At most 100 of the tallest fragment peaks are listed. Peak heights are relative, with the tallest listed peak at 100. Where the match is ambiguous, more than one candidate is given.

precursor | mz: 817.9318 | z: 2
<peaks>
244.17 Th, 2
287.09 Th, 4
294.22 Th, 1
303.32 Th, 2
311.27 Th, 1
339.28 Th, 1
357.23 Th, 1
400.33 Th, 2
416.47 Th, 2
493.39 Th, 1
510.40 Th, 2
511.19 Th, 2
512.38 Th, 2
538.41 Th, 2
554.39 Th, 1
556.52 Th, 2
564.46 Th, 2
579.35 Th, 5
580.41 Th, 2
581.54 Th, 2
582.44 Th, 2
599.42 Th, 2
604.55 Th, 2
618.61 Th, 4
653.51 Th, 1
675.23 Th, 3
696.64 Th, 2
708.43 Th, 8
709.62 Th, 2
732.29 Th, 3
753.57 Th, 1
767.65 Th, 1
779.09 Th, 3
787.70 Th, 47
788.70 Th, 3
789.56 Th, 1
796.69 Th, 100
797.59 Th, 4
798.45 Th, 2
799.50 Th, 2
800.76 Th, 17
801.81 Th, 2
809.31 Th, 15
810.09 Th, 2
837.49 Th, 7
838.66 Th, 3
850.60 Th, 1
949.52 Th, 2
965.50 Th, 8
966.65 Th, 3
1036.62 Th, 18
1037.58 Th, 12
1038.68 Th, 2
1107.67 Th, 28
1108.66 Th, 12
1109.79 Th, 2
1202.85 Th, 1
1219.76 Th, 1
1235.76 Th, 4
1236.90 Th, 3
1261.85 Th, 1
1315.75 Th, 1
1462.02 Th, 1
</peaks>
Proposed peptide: (carb)-ENLKAAQEEYIKR - 70%; or ENLK(carb)AAQEEYIKR - 15%; or something unlisted - 15%
These differ only in where the modification sits.
Fragment ions (top candidate):
287.09,b2
400.33,b3
579.35,y4
580.41,y4 isotope
582.44,b5-NH3
599.42,b5
618.61,y10(2+)
708.43,y5
709.62,y5 isotope
837.49,y6
838.66,y6 isotope
965.50,y7
966.65,y7 isotope
1036.62,y8
1037.58,y8 isotope
1107.67,y9
1108.66,y9 isotope
1235.76,y10
1236.90,y10 isotope

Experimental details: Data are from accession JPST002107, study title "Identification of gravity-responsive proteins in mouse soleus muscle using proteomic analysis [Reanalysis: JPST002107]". The sample was prepared from Mus musculus. Experimental condition: strain: C57BL/6J; material: soleus muscle; treatment: spaceflight. Proteolysis was carried out with trypsin. Measured on LTQ Orbitrap Elite. Fragment masses are of low resolution, good to about 0.5 m/z.